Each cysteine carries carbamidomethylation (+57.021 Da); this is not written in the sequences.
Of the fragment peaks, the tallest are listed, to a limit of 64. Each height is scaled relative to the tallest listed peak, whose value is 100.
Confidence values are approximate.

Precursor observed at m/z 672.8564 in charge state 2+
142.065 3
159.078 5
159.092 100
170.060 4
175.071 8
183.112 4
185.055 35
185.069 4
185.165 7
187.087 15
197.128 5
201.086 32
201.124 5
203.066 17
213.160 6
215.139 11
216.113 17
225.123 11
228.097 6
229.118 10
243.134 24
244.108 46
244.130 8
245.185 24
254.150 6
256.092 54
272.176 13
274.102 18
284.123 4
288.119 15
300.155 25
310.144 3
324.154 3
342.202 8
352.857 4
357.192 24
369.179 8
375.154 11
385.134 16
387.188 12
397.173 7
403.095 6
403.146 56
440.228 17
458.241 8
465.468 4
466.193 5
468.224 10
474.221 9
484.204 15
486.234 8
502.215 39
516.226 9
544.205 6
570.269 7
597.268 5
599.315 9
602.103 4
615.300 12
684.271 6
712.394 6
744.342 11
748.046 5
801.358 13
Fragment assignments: 245.185 [y2 +IL]; 203.066 [b2 +DS]; 274.102 [b3 +A]; 403.146 [b4 +E]; 502.215 [b5 +V]; 615.300 [b6 +I]; 744.342 [b7 +E]; 185.055 [b2-H2O]; 256.092 [b3-H2O]; 385.134 [b4-H2O]; 484.204 [b5-H2O]; 175.071 [a2]; 474.221 [a5]; 159.078 [internal SA]; 185.165 [internal VI-CO]; 201.086 [internal AE]; 201.124 [internal EV-CO]; 213.160 [internal VI]; 215.139 [internal IE-CO]; 216.113 [internal GW-CO]; 225.123 [internal IE-H2O]; 229.118 [internal EV]; 243.134 [internal IE]; 244.108 [internal GW]; 288.119 [internal SAE]; 300.155 [internal AEV]; 342.202 [internal EVI]; 357.192 [internal LGW]; 387.188 [internal SAEV]; 486.234 [internal ELGW]; 159.092 [immonium W]
What it could be:
- DSAEVIELGWIL	99%
Modified residues: none
Molecular formula: C62H97N13O20
Precursor error: +0.7 ppm
Matched intensity: 75%
Organism: Madurella mycetomatis

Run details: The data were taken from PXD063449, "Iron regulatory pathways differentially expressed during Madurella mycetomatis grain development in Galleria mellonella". Organism: Madurella mycetomatis. Experimental condition: strain: MM55; material: mycelia; treatment: iron limitation; time: 7 days; medium: iron-deplete yeast nitrogen base with glucose and glutamine, pH 6.5; extract: SDS lysate, FASP tryptic digest. The digesting enzyme was trypsin. Mass spectrometer: Q Exactive. Fragmentation method: HCD.